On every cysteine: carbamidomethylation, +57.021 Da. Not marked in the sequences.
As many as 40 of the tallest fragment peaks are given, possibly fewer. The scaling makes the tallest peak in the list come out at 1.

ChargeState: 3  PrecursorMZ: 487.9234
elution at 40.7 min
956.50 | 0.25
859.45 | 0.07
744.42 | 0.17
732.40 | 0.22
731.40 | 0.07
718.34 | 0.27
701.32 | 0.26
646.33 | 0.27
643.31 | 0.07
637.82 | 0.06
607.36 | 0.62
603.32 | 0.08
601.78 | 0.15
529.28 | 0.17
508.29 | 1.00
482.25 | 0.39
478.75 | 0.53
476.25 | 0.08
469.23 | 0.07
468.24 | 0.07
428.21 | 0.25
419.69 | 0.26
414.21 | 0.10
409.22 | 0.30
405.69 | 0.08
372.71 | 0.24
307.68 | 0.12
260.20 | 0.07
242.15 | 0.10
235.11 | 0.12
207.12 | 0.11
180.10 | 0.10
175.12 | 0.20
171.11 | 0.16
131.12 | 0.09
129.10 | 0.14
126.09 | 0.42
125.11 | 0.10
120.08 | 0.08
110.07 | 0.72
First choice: [Acetyl]-KSFTPDHVVYAR (confidence 0.99)
Molecular formula: C67H100N18O19; Monoisotopic mass: 1460.7412 Da; Precursor mass error: +4.9 ppm; Share of listed intensity explained: 77%; Observed mass: 1460.748 Da
Fragment annotation: y4 (508.29), H immonium (110.07), y5 (607.36), y8++ (478.75), precursor-NH3+++ (482.25), y3 (409.22), b6 (718.34), y11++ (646.33), b7-NH3++ (419.69), b6-NH3 (701.32), y8 (956.50), b7++ (428.21), y6++ (372.71), y1 (175.12), y9++ (529.28), y6 (744.42), b1 (171.11), internal-SF (235.11), internal-SF-CO (207.12), b5 (603.32), F immonium (120.08), b8-NH3++ (469.23), y7 (859.45), y11-NH3++ (637.82)

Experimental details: Derived from Homo sapiens. Digestion was done with trypsin. The spectra were recorded with HCD fragmentation.